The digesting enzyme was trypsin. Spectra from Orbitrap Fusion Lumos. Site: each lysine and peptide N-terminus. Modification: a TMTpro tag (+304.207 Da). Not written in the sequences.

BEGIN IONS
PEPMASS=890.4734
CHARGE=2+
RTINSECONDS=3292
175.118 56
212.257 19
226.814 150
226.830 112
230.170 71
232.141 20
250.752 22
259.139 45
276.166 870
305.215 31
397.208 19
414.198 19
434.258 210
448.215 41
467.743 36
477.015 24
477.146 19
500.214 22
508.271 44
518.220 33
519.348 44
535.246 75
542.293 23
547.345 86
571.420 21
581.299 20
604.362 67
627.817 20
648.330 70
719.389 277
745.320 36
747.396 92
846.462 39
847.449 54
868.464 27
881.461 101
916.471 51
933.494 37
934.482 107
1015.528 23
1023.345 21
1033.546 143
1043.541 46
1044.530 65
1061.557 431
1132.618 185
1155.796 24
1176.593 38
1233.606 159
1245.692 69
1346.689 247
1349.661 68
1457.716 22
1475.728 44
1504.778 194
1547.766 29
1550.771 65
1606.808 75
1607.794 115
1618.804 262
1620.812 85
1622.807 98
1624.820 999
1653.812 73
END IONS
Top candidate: ELGDQSVVISGDTR
Estimated confidence: 99%
Modified residues: only the fixed ones; Calculated monoisotopic mass: 1778.9335 Da; Share of listed intensity explained: 60%; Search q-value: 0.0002; Neutral mass: 1778.932 Da
What each peak is:
175.118	y1+
259.139	y2-NH3+
276.166	y2+
305.215	whole tag
414.198	int. LGDQ
434.258	b1+
448.215	y4+
518.220	y5-NH3+
519.348	a2+
535.246	y5+
547.345	b2+
604.362	b3+
648.330	y6+
719.389	b4+
747.396	y7+
846.462	y8+
847.449	b5+
881.461	precursor-H2O++
916.471	b6-H2O+
933.494	y9+
934.482	b6+
1015.528	b7-H2O+
1033.546	b7+
1043.541	y10-H2O+
1044.530	y10-NH3+
1061.557	y10+
1132.618	b8+
1176.593	y11+
1233.606	y12+
1245.692	b9+
1346.689	y13+
1504.778	b12+